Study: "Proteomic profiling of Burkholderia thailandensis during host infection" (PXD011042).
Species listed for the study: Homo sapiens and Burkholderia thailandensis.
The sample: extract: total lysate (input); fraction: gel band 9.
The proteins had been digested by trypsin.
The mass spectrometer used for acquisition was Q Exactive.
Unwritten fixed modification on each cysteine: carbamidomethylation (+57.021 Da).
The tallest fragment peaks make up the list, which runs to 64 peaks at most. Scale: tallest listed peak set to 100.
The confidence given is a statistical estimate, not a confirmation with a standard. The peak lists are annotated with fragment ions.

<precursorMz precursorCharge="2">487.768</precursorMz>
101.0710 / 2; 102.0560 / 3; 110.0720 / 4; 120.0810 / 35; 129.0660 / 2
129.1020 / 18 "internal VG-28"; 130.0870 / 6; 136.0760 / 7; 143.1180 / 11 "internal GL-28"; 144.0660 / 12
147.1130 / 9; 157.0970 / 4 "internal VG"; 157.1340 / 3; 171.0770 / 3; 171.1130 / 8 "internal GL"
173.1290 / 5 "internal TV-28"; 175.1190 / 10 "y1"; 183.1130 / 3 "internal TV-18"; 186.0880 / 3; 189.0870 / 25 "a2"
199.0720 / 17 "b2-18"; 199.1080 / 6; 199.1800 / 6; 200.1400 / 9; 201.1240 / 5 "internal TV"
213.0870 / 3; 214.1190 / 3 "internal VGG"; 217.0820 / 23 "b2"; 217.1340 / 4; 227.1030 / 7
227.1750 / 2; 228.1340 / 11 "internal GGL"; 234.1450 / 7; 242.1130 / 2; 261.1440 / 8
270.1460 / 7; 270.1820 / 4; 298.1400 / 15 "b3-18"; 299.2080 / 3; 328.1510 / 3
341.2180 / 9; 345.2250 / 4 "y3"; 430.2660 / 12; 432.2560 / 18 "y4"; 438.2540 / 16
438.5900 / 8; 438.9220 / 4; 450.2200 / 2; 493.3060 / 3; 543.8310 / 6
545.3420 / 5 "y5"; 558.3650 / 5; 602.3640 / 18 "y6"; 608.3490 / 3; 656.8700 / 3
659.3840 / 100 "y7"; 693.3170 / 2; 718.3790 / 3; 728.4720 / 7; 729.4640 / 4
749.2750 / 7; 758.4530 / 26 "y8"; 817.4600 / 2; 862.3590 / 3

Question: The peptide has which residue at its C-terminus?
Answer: That is arginine (R).

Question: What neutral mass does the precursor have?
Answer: Result 973.521 Da; calc: (m/z − 1.00728) × 2.

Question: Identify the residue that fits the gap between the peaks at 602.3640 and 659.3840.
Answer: Gap of 57.0200 observed, consistent with residue mass 57.0215 for glycine (G).

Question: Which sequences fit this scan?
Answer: DTVGGLSGIR
How sure: 99%

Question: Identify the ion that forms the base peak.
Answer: That's y7 at m/z 659.3840, in other words the last 7 residues (GGLSGIR), charge 1+.

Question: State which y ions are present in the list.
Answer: y1, y3, y4, y5, y6, y7 and y8.